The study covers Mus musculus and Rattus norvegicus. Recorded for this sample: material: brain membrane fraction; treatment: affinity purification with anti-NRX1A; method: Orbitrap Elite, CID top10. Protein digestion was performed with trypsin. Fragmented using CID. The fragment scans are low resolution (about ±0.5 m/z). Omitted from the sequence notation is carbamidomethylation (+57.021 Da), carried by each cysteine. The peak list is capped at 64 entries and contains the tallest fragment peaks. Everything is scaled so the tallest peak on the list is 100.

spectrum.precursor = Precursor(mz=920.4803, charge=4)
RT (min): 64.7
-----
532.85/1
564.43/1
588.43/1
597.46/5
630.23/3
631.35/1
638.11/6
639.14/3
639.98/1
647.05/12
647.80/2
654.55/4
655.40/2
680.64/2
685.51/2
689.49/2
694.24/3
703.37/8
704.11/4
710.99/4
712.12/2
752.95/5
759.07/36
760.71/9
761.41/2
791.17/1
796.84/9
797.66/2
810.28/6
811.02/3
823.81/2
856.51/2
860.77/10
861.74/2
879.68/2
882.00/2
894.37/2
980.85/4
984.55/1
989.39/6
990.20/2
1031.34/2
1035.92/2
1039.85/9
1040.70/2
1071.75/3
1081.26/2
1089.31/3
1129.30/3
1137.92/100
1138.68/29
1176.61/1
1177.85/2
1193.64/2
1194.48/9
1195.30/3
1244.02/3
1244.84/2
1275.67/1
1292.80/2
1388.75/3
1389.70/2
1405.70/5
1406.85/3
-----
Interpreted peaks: 597.46 (b11^2+), 630.23 (y5), 631.35 (y5 isotope), 647.05 (b12^2+), 654.55 (y11^2+), 703.37 (b13^2+), 710.99 (y12^2+), 759.07 (y20^3+), 760.71 (y13^2+), 796.84 (y21^3+), 860.77 (y15^2+), 989.39 (y17^2+), 1039.85 (y18^2+), 1089.31 (y19^2+), 1137.92 (y20^2+), 1194.48 (y21^2+), 1244.02 (y22^2+), 1388.75 (b13-NH3), 1389.70 (b13-NH3 isotope), 1405.70 (b13), 1406.85 (b13 isotope)
Sequence: QHLGQQGADEEVIPVTQETVVLPIPVRDTPQER
Reliability: very high
Other contenders: none
Mods: none | Calculated mass: 3677.9013 Da | Error: -2.5 ppm | Explained intensity: 66% | Backbone bonds with an ion: 11 of 32 | Observed mass: 3677.892 Da | Order not shown by the fragments: Q1-E11, Q17-E18, T19-V20, P23-D28, T29-R33